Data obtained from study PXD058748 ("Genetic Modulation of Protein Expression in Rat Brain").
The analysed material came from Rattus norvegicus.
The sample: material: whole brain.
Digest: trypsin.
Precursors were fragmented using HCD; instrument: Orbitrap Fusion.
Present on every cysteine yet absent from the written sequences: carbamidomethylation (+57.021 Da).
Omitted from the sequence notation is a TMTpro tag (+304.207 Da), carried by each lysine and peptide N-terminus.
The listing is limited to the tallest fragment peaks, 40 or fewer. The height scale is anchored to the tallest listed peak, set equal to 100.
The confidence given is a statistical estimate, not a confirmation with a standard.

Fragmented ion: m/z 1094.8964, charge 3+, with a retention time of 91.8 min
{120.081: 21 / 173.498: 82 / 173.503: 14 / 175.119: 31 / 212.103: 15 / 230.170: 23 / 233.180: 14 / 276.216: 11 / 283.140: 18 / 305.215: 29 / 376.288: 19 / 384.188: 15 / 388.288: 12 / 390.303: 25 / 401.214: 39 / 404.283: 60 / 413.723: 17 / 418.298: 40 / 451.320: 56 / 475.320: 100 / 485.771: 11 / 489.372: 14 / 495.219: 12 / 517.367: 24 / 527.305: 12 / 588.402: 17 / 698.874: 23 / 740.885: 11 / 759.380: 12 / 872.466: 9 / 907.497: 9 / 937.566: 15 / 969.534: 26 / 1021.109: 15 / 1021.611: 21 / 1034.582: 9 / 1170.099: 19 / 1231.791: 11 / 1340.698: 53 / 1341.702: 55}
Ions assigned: 120.081 (F immonium) | 175.119 (y1) | 283.140 (PNA internal) | 305.215 (whole tag) | 376.288 (a1) | 384.188 (y3-NH3) | 401.214 (y3) | 404.283 (b1) | 475.320 (b2) | 495.219 (PPNAD internal) | 759.380 (y6) | 872.466 (y7) | 969.534 (b7) | 1340.698 (y12) | 1341.702 (y12 13C)
Best hit: VAPPNADLEQGFQDGVPNASVIMQVPER, fairly high, 90%
Modifications: only the fixed ones
Chemical formula: C137[13C]7H229N37[15N]2O46S
Precursor mass error: -0.0 ppm
Cleavages seen: 8 of 27
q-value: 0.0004